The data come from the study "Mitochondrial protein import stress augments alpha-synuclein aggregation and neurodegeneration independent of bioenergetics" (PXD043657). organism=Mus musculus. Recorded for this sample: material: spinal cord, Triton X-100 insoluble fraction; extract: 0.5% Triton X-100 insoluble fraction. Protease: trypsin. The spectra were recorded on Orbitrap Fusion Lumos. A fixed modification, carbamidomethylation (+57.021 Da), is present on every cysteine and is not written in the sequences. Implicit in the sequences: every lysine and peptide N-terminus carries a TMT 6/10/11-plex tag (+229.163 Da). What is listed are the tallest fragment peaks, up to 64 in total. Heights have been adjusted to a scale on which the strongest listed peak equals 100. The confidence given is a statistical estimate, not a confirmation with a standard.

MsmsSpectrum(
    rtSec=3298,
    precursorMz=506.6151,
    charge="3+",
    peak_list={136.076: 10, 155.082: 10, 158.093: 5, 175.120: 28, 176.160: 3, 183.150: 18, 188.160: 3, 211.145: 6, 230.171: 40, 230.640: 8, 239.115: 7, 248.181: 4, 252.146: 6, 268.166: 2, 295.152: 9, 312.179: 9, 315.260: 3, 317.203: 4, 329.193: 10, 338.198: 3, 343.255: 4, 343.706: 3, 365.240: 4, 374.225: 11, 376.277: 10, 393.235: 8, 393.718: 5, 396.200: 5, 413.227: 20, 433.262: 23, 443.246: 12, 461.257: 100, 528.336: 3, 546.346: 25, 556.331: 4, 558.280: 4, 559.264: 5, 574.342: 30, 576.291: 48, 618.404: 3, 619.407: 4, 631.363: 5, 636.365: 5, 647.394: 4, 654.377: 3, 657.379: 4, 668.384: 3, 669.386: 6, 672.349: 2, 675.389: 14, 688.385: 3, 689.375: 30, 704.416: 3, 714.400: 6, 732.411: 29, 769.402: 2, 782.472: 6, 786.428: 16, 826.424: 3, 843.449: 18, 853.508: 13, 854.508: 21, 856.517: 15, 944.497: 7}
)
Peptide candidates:
* SGSITGPLYTHR, probability 99%
Modified residues: only the fixed ones
Elemental formula: C64[13C]4H109N18[15N]O20
Theoretical neutral mass: 1516.8201 Da
Precursor error: +2.2 ppm
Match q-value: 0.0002
Taxon: Mus musculus
Order not fixed by the main ion series: none
Assigned peaks: 175.120 = y1, 312.179 = y2, 413.227 = y3, 576.291 = y4, 689.375 = y5, 786.428 = y6, 393.718 = y6++, 843.449 = y7, 944.497 = y8, 317.203 = b1, 374.225 = b2, 461.257 = b3, 574.342 = b4, 675.389 = b5, 732.411 = b6, 158.093 = y1-NH3, 295.152 = y2-NH3, 396.200 = y3-NH3, 558.280 = y4-H2O, 559.264 = y4-NH3, 769.402 = y6-NH3, 826.424 = y7-NH3, 443.246 = b3-H2O, 556.331 = b4-H2O, 657.379 = b5-H2O, 714.400 = b6-H2O, 433.262 = a3, 546.346 = a4, 647.394 = a5, 704.416 = a6, 155.082 = int GP, 183.150 = int PL-CO, 211.145 = int PL, 239.115 = int TH, 268.166 = int GPL, 136.076 = immonium Y, 230.171 = tag ion